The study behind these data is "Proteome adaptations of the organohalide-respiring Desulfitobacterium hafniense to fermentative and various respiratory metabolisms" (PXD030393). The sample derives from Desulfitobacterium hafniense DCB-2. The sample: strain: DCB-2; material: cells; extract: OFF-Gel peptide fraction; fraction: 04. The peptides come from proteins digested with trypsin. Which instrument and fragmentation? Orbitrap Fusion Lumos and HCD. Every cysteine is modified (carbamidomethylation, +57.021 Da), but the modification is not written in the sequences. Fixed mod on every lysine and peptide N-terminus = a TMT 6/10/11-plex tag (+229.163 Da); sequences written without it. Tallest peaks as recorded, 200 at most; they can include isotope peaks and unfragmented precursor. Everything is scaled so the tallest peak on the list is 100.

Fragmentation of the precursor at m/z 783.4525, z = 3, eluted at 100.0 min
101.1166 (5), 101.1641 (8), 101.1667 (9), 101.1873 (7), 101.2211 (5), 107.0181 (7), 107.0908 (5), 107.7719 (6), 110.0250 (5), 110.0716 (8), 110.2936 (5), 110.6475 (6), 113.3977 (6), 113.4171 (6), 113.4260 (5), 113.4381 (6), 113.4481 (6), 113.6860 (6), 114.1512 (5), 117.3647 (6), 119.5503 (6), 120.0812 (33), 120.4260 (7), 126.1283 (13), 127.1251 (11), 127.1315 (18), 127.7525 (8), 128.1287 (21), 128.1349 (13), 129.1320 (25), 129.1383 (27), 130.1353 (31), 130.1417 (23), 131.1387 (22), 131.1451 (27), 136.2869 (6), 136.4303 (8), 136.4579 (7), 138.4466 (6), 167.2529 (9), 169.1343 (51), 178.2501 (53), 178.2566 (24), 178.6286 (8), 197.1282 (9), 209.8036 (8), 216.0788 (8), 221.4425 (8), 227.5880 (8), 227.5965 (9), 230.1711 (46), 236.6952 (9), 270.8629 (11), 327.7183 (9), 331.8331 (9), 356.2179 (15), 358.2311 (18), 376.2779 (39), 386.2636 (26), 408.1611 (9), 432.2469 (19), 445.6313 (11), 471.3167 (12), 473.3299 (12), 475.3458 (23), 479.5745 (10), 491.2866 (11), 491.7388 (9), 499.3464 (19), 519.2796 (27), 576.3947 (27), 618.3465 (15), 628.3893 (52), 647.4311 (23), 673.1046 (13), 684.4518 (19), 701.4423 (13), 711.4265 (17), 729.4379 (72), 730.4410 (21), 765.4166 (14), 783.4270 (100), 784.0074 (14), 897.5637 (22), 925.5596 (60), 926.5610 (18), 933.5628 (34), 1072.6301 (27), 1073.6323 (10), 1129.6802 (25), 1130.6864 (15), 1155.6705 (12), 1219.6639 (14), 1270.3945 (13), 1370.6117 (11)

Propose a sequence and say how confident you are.
GVIETPVFM[+15.9949]PVGTQATVK
Match confidence: secure

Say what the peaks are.
120.0812 is immonium F, 126.1283 is tag reporter, 127.1251 is tag reporter, 127.1315 is tag reporter, 128.1287 is tag reporter, 128.1349 is tag reporter, 129.1320 is tag reporter, 129.1383 is tag reporter, 130.1353 is tag reporter, 130.1417 is tag reporter, 131.1387 is tag reporter, 131.1451 is tag reporter, 169.1343 is internal PV-CO, 197.1282 is internal PV, 230.1711 is cleaved tag, 376.2779 is y1, 386.2636 is b2, 475.3458 is y2, 499.3464 is b3, 576.3947 is y3, 628.3893 is b4, 647.4311 is y4, 701.4423 is a5, 711.4265 is b5-H2O, 729.4379 is b5, 730.4410 is b5 M+1, 897.5637 is a7, 925.5596 is b7, 926.5610 is b7 M+1, 933.5628 is y7, 1072.6301 is b8, 1073.6323 is b8 M+1, 1129.6802 is y9, 1130.6864 is y9 M+1, 1155.6705 is b9-CH4SO, 1219.6639 is b9

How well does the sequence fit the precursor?
The expected m/z is 783.4482, making the error +5.5 ppm.

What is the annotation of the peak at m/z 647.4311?
m/z 647.4311 is labelled y4, which refers to the last 4 residues (ATVK), charge 1+.

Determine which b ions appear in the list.
b2, b3, b4, b5, b7, b8 and b9.

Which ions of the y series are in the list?
y1, y2, y3, y4, y7 and y9.